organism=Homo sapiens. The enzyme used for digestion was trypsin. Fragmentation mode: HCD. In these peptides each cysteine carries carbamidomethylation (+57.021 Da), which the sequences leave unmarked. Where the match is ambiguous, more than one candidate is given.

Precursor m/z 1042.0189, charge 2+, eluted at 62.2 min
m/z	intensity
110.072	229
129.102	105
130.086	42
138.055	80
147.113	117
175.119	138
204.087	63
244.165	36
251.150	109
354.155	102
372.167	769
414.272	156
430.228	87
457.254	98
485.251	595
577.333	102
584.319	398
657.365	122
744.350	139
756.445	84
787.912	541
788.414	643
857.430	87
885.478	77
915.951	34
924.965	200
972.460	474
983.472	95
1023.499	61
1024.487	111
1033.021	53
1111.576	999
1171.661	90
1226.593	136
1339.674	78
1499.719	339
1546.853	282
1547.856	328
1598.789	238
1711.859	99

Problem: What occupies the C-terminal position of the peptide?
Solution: K, that is, lysine.

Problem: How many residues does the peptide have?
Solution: Residues: 18.

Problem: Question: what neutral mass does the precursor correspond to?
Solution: 2082.023 Da, obtained as 2 × (m/z − 1.00728).

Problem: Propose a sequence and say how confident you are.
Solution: AYHLVCLDPELDRAPEGK - 99%

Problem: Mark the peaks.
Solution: 147.113 (y1); 430.228 (y4); 657.365 (y6); 885.478 (y8); 1111.576 (y10); 1226.593 (y11); 1339.674 (y12); 1499.719 (y13); 1598.789 (y14); 1711.859 (y15); 924.965 (y16 2+); 372.167 (b3); 485.251 (b4); 584.319 (b5); 744.350 (b6); 857.430 (b7); 972.460 (b8); 129.102 (y1-H2O); 130.086 (y1-NH3); 915.951 (y16-H2O 2+); 354.155 (b3-H2O); 457.254 (a4); 1033.021 (precursor-H2O 2+); 251.150 (internal HL); 110.072 (immonium H)

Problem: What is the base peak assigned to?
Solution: m/z 1111.576 corresponds to y10, i.e. the last 10 residues (PELDRAPEGK), charge 1+.